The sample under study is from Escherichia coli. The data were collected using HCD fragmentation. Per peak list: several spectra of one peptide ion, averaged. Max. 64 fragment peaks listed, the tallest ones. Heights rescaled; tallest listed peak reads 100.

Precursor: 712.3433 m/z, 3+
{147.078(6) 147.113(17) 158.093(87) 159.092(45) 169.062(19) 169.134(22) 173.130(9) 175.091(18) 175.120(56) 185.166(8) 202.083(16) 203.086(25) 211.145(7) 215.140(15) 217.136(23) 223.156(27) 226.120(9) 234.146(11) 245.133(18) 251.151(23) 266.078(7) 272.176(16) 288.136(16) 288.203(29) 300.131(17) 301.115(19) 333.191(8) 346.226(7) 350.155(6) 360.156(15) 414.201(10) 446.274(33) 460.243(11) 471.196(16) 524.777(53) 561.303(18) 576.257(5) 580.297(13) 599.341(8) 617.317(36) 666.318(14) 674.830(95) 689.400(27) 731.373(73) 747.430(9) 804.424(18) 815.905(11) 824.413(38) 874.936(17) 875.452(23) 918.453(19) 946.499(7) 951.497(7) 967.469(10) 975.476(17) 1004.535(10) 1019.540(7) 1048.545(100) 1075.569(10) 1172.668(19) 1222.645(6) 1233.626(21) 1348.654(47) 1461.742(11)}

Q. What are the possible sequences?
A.
1. NANSTWLN(deam)GQPFDKDLSAR (confidence 99%)

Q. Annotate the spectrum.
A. 175.120 = y1 | 333.191 = y3 | 446.274 = y4 | 561.303 = y5 | 689.400 = y6 | 804.424 = y7 | 951.497 = y8 | 1048.545 = y9 | 524.777 = y9^2+ | 1233.626 = y11 | 617.317 = y11^2+ | 1348.654 = y12 | 674.830 = y12^2+ | 1461.742 = y13 | 731.373 = y13^2+ | 824.413 = y14^2+ | 874.936 = y15^2+ | 918.453 = y16^2+ | 975.476 = y17^2+ | 300.131 = b3 | 580.297 = y10-NH3^2+ | 666.318 = y12-NH3^2+ | 815.905 = y14-NH3^2+ | 169.062 = b2-NH3 | 158.093 = a2 | 202.083 = int NS | 217.136 = int PF-CO | 226.120 = int QP | 245.133 = int PF | 288.136 = int TW | 301.115 = int N(deam)GQ | 360.156 = int PFD | 414.201 = int LN(deam)GQ | 159.092 = imm. W | 875.452 = y15^2+ M+1